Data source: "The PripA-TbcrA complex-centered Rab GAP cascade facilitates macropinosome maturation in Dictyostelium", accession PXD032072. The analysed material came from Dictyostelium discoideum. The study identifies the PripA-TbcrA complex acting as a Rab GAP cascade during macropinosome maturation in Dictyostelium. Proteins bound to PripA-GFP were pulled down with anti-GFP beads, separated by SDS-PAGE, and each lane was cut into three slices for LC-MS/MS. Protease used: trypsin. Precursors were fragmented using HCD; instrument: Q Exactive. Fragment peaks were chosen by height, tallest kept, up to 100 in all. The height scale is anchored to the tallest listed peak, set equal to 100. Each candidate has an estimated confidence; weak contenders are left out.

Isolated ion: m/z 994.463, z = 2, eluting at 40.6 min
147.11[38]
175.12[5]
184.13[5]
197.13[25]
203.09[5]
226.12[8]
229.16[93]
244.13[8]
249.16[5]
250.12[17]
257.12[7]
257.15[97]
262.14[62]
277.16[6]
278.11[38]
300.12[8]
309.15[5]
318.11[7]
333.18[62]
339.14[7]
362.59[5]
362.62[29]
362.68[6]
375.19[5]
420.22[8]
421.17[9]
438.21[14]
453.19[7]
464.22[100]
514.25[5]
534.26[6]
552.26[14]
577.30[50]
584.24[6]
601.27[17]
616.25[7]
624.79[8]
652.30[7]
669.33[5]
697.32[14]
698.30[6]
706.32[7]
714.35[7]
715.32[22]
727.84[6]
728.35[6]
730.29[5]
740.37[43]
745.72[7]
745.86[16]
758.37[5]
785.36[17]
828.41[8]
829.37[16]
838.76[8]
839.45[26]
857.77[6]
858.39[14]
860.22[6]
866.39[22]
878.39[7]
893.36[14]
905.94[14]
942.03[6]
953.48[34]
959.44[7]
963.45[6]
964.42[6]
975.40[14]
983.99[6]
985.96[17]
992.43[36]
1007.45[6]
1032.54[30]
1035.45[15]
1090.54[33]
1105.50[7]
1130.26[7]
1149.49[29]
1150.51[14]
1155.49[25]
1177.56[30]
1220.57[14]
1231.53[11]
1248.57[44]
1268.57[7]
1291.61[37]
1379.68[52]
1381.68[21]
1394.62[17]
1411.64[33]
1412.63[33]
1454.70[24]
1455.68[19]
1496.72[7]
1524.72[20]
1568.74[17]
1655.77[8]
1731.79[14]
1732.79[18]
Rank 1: LE(+14.02)YNYNSHNVYIMADK (confidence 0.90)
Mods: methylation on E2
Calculated monoisotopic mass: 1986.9146 Da
Intensity explained: 67%
Protein: Green fluorescent protein (GFP, P42212)
Residues: 141-156
Protein's organism: Aequorea victoria
Order not fixed by the main ion series: L1-E2
Explained peaks: 464.22 is y4, 257.15 is b2, 229.16 is a2, 262.14 is y2, 333.18 is y3, 577.30 is y5, 1248.57 is b10, 740.37 is y6, 278.11 is internal YN, 147.11 is y1, 1291.61 is y11, 953.48 is y8, 1090.54 is y9, 1412.63 is b11 isotope, 1411.64 is b11, 1177.56 is y10, 1149.49 is b9, 839.45 is y7, 1454.70 is y12, 866.39 is y14(2+), 1524.72 is b12, 1732.79 is y14 isotope, 1394.62 is b11-17, 250.12 is internal YN-28, 1568.74 is y13, 985.96 is precursor-17(2+), 1035.45 is b8, 1731.79 is y14, 438.21 is internal SHNV, 1220.57 is a10, 697.32 is b5, 1231.53 is b10-17, 421.17 is internal E(+14.02)YN, 420.22 is b3, 244.13 is y2-18, 1655.77 is b13, 624.79 is b10(2+), 1496.72 is a12, 318.11 is internal MAD, 706.32 is b11(2+), 453.19 is internal NSHN, 339.14 is internal NSH, 277.16 is internal YI, 728.35 is y12(2+) isotope, 727.84 is y12(2+), 534.26 is b4, 584.24 is internal E(+14.02)YNY, 669.33 is a5, 249.16 is internal YI-28, 203.09 is internal MA